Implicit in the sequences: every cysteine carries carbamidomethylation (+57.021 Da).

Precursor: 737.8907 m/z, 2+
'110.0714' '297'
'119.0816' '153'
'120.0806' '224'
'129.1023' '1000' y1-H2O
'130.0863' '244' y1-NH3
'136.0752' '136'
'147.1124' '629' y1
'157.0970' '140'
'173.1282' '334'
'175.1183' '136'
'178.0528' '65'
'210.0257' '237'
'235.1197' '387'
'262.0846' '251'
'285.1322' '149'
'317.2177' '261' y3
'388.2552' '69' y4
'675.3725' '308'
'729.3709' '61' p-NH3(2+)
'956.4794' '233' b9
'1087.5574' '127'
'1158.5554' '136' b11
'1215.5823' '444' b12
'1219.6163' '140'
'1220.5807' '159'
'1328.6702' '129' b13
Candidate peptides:
1. GRETEALAQMAGIK 0.90
Formula: C61H107N19O21S; Precursor error: +4.0 ppm; Backbone bonds with an ion: 5 of 13; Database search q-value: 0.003; From protein: Uncharacterized protein (PP_1246, Q88NG3)

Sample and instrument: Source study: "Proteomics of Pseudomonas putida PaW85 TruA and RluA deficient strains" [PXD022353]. The sample was sourced from Pseudomonas putida KT2440. Conditions of this sample: strain: PaW85 (KT2440 isogenic); material: whole cells; genotype: truA deletion; medium: M9 glucose + casamino acids; time: mid-log phase. The protease used was trypsin. Spectra from LTQ Orbitrap XL.